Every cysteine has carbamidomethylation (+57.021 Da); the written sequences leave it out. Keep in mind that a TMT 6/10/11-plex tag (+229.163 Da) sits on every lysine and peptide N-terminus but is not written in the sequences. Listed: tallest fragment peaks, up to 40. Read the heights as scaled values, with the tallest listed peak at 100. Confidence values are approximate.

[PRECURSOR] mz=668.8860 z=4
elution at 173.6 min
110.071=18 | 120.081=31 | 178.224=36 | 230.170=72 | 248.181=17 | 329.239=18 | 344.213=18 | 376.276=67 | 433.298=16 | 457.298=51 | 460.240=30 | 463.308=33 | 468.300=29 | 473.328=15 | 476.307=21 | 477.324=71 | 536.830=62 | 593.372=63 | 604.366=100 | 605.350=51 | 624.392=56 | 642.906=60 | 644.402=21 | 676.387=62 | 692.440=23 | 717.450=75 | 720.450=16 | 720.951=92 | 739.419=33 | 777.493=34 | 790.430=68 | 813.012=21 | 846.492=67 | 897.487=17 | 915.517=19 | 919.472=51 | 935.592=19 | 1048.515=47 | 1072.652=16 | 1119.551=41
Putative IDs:
1) VFEANEEALGVVLHKDSK | 0.99
Modified residues: only the fixed ones | Calculated mass: 2671.5154 Da | Explained intensity: 60% | Bond coverage: 16 of 17 | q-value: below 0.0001 | Precursor neutral mass: 2671.515 Da | Residues the ladder does not order: K15-D16
What each peak is:
H immonium: 110.071
F immonium: 120.081
cleaved tag: 230.170
b(1): 329.239
y(1): 376.276
y(2): 463.308
y(4) 2+: 468.300
b(2): 476.307
y(5) 2+: 536.830
y(6) 2+: 593.372
b(3): 605.350
y(7) 2+: 642.906
b(4): 676.387
y(8) 2+: 692.440
y(9) 2+: 720.951
y(10) 2+: 777.493
b(5): 790.430
y(11) 2+: 813.012
b(6): 919.472
y(4): 935.592
b(7): 1048.515
y(5): 1072.652
b(8): 1119.551

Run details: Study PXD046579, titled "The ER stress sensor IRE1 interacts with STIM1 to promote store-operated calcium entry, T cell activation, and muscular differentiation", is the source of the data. Derived from Mus musculus. The peptides come from proteins digested with trypsin. Instrument used: Orbitrap Fusion Lumos. Fragmentation used: HCD.